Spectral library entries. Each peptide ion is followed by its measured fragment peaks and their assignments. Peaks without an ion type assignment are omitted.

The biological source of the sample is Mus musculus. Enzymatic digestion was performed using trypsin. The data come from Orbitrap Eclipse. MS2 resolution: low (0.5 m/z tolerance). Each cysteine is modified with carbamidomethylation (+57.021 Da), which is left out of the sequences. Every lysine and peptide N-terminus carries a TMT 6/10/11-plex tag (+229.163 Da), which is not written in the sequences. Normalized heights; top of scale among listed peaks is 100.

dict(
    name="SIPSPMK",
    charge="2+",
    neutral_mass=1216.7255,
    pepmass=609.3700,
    peak_list=[
    (289.2, 14, "a_1"),
    (317.2, 70, "b_1"),
    (376.3, 29, "y_1"),
    (377.3, 4, "y_1 iso1"),
    (402.3, 42, "a_2"),
    (412.2, 10, "b_2-H2O"),
    (430.3, 52, "b_2"),
    (507.3, 3, "y_2"),
    (527.3, 2, "b_3"),
    (600.5, 5, "parent-H2O(2+)"),
    (604.4, 50, "y_3"),
    (614.3, 10, "b_4"),
    (691.5, 20, "y_4"),
    (770.4, 5, "y_5-H2O"),
    (788.5, 100, "y_5"),
    (901.5, 9, "y_6")
]
)
Probability: 0.99

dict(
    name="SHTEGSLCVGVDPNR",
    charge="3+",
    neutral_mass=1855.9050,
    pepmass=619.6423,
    peak_list=[
    (227.7, 6, "b_2(2+)"),
    (269.3, 9, "b_3-H2O(2+)"),
    (278.1, 9, "b_3(2+)"),
    (317.2, 6, "b_1"),
    (342.8, 14, "b_4(2+)"),
    (369.2, 12, "y_3-NH3"),
    (371.2, 23, "b_5(2+)"),
    (386.2, 100, "y_3"),
    (387.2, 21, "y_3 iso1"),
    (405.8, 53, "b_6-H2O(2+)"),
    (414.8, 35, "b_6(2+)"),
    (454.2, 20, "b_2"),
    (462.3, 14, "b_7-H2O(2+)"),
    (471.3, 9, "b_7(2+)"),
    (501.2, 6, "y_4"),
    (537.4, 7, "b_3-H2O"),
    (551.4, 5, "b_8(2+)"),
    (555.3, 8, "b_3"),
    (684.5, 9, "b_4"),
    (741.3, 7, "b_5"),
    (742.3, 2, "b_5 iso1"),
    (756.4, 19, "y_7"),
    (757.5, 7, "y_7 iso1"),
    (810.4, 12, "b_6-H2O"),
    (811.3, 3, "b_6-H2O iso1"),
    (828.4, 17, "b_6"),
    (829.4, 5, "b_6 iso1"),
    (899.4, 2, "y_8-NH3"),
    (916.4, 19, "y_8"),
    (917.4, 7, "y_8 iso1"),
    (923.5, 5, "b_7-H2O"),
    (941.5, 11, "b_7"),
    (942.5, 4, "b_7 iso1"),
    (1029.4, 2, "y_9"),
    (1101.5, 2, "b_8"),
    (1173.6, 2, "y_11")
]
)
Probability: 0.99